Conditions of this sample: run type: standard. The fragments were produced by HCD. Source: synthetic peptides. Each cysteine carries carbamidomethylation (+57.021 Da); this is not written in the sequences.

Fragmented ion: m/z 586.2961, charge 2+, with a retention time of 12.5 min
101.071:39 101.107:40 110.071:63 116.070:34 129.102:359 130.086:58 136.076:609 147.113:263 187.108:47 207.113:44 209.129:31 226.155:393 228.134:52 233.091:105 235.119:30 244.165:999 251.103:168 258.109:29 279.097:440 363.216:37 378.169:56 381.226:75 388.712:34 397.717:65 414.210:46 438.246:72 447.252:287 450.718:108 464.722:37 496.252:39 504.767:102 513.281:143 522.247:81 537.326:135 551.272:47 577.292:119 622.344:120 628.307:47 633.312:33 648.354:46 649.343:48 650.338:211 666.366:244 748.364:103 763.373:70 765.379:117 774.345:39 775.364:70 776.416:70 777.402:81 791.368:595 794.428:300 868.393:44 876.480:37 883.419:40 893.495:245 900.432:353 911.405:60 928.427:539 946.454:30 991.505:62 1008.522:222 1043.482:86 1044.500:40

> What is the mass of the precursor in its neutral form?
Computed: 1170.578 Da. Method: (m/z − 1.00728) × 2.

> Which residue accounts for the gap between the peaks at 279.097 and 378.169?
gap=99.072; residue=valine (V); residue mass=99.068

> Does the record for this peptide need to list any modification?
No modifications to list.

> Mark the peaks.
147.113 (y1 +K), 244.165 (y2 +P), 381.226 (y3 +H), 537.326 (y4 +R), 666.366 (y5 +E), 794.428 (y6 +Q), 397.717 (y6^2+), 893.495 (y7 +V), 447.252 (y7^2+), 1008.522 (y8 +D), 504.767 (y8^2+), 279.097 (b2 +YD), 378.169 (b3 +V), 791.368 (b6 +QER), 928.427 (b7 +H), 464.722 (b7^2+), 129.102 (y1-H2O), 130.086 (y1-NH3), 226.155 (y2-H2O), 363.216 (y3-H2O), 648.354 (y5-H2O), 649.343 (y5-NH3), 776.416 (y6-H2O), 777.402 (y6-NH3), 388.712 (y6-H2O^2+), 438.246 (y7-H2O^2+), 991.505 (y8-NH3), 496.252 (y8-NH3^2+), 774.345 (b6-NH3), 911.405 (b7-NH3), 251.103 (a2), 763.373 (a6), 900.432 (a7), 577.292 (precursor-H2O^2+), 228.134 (internal VQ), 235.119 (internal HP), 258.109 (internal QE), 414.210 (internal QER), 513.281 (internal VQER), 551.272 (internal QERH), 101.071 (imm. Q), 101.107 (imm. K), 110.071 (imm. H), 136.076 (imm. Y)

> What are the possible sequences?
YDVQERHPK - 0.99